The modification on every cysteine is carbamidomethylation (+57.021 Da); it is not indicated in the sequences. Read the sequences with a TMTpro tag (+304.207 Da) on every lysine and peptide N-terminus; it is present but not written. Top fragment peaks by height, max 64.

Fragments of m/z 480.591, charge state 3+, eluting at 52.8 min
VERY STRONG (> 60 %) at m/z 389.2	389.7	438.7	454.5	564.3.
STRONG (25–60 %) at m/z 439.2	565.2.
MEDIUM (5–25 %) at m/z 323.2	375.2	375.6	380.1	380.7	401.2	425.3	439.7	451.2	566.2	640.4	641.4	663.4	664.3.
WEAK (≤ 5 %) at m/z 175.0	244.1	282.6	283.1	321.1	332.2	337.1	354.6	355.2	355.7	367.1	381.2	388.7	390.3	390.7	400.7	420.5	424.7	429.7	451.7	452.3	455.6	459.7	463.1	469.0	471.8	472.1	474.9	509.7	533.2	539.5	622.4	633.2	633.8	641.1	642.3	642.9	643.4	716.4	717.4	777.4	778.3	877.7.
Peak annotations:
175.0 y1 +R
564.3 y4 +PYE
282.6 y4^2
663.4 y5 +V
539.5 b2 +SF
640.4 b3 +T
777.4 b4 +H
389.2 b4^2
438.7 b5^2 +V
622.4 b3-H2O
380.1 b4-H2O^2
778.3 b4 13C
Plausible peptides:
* SFTHVPYER | 98%
Chemical formula: C60[13C]7H99N15[15N]2O18; Backbone bonds with an ion: 5 of 8; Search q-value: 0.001; Residues the ladder does not order: S1-F2, P6-E8

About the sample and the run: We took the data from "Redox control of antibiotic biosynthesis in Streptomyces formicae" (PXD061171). The sample was prepared from Streptomyces formicae. The digestion used trypsin. Spectra were recorded on Orbitrap Eclipse using CID fragmentation. Fragment tolerance: 0.5 m/z.